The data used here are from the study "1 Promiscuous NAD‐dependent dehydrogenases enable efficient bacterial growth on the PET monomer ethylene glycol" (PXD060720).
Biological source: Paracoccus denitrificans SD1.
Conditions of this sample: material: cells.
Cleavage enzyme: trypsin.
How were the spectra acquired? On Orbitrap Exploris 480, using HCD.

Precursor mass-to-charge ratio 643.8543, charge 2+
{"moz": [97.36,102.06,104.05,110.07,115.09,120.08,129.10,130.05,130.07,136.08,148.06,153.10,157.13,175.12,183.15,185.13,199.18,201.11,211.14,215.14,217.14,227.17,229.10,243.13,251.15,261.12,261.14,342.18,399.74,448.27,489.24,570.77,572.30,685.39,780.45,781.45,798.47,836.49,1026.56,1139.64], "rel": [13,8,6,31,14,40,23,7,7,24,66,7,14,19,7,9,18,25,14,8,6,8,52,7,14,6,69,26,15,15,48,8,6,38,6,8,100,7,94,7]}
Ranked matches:
1) KSIDQLLPMIE | 0.99
Mass error: -0.9 ppm
Intensity explained: 71%
Precursor neutral mass: 1285.694 Da
Peak identities: {"148.06": "y1", "261.14": "y2", "489.24": "y4", "572.30": "b5", "685.39": "b6", "798.47": "b7", "399.74": "b7++", "448.27": "b8++", "1026.56": "b9", "1139.64": "b10", "130.05": "y1-H2O", "243.13": "y2-H2O", "781.45": "b7-NH3", "183.15": "internal LP-CO", "199.18": "internal LL-CO", "201.11": "internal PM-CO", "211.14": "internal LP", "227.17": "internal LL", "229.10": "internal PM", "342.18": "internal LPM", "102.06": "E immonium", "104.05": "M immonium"}